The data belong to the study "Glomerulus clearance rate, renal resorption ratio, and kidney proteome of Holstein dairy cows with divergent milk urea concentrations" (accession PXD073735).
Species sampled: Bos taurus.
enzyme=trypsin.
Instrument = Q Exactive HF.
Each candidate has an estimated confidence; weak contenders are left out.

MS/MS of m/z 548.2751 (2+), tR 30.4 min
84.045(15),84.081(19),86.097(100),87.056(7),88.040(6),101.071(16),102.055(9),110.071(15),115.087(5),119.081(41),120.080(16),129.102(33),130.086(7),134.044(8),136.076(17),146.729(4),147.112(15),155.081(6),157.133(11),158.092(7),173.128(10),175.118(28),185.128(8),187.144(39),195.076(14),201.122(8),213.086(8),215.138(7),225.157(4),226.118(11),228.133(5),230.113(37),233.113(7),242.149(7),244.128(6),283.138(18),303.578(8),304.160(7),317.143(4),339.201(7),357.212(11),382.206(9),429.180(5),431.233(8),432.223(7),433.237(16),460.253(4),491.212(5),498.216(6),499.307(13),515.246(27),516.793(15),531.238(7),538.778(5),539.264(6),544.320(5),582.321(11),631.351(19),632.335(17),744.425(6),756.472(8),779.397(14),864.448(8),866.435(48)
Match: TQSFSLQER
ID confidence: 99%
Mods: none
Molecular formula: C46H74N14O17
Precursor error: +0.0 ppm
Matched intensity: 38%
Bond coverage: 6 of 8
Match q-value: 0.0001
Taxon: Bos taurus
Precursor neutral mass: 1094.536 Da
Peaks accounted for:
84.045 Imm-E-18
86.097 Imm-L/I
101.071 Imm-Q
102.055 Imm-E
120.080 Imm-F
158.092 y1-17
175.118 y1
213.086 b2-17
230.113 b2
304.160 y2
317.143 b3
432.223 y3
539.264 precursor-18^2
632.335 y5
779.397 y6
866.435 y7